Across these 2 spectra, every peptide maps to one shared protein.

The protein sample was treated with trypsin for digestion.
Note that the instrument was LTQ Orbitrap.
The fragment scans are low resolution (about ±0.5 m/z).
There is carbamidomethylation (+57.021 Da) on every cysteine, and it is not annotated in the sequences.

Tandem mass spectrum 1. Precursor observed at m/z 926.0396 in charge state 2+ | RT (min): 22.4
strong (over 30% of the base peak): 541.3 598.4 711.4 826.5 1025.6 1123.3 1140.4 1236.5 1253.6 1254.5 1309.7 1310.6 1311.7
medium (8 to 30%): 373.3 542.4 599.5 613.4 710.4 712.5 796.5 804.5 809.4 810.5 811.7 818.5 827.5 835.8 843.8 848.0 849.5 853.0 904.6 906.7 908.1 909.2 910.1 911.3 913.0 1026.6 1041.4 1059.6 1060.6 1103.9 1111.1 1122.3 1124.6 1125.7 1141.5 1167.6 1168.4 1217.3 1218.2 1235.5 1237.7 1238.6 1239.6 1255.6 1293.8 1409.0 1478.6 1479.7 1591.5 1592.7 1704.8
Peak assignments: [(373.3, "y3 +LIK"), (541.3, "y5 +PA"), (598.4, "y6 +G"), (711.4, "y7 +I"), (810.5, "y8 +V"), (1025.6, "y10 +NT"), (1124.6, "y11 +V"), (1238.6, "y12 +N"), (1309.7, "y13 +A"), (804.5, "y16^2 +QAV"), (848.0, "y17^2 +S"), (613.4, "b7"), (826.5, "b9 +NV"), (1041.4, "b11 +NT"), (1140.4, "b12 +V"), (1253.6, "b13 +I"), (1310.6, "b14 +G"), (1478.6, "b16 +PA"), (1704.8, "b18 +LI"), (809.4, "b9-17"), (1236.5, "b13-17"), (542.4, "y5+i"), (599.5, "y6+i"), (712.5, "y7+i"), (811.7, "y8+i"), (827.5, "b9+i"), (1026.6, "y10+i"), (1125.7, "y11+i"), (1141.5, "b12+i"), (1237.7, "b13-17+i"), (1239.6, "y12+i"), (1254.5, "b13+i"), (1311.7, "b14+i"), (1479.7, "b16+i")]
Candidate: GVSQAVANVNTVIGPALIK (firm, 99%)

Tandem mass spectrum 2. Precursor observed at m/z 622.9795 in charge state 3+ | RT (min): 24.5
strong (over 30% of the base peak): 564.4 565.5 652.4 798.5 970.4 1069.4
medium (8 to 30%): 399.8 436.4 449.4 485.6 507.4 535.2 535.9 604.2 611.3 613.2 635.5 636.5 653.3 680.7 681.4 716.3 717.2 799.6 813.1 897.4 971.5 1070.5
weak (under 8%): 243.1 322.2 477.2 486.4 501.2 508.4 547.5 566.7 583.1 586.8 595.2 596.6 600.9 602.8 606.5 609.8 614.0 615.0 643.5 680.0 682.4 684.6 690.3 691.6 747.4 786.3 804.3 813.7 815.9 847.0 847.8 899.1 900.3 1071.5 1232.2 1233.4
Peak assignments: [(322.2, "y2 +FR"), (436.4, "y3 +N"), (507.4, "y4 +A"), (564.4, "y5 +G"), (635.5, "y6 +A"), (798.5, "y7 +Y"), (399.8, "y7^2"), (897.4, "y8 +V"), (449.4, "y8^2"), (813.1, "y15^2"), (243.1, "b2 +IE"), (501.2, "b4 +EE"), (786.3, "b7 +LGD"), (970.4, "b9 +LA"), (1069.4, "b10 +V"), (535.2, "b10^2"), (652.4, "b12^2 +YA"), (680.7, "b13^2 +G"), (716.3, "b14^2 +A"), (847.0, "b16^2 +NF"), (508.4, "y4+i"), (565.5, "y5+i"), (799.6, "y7+i"), (971.5, "b9+i"), (1070.5, "b10+i")]
Candidate: IEEELGDLAVYAGANFR (firm, 99%)

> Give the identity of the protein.
Enolase (LEL_03429, A0A168J2T7, Akanthomyces lecanii).

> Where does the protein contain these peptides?
GVSQAVANVNTVIGPALIK (61-79), IEEELGDLAVYAGANFR (417-433).

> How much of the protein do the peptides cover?
Of the 438 residues in the protein, the peptides cover 36, or 8%.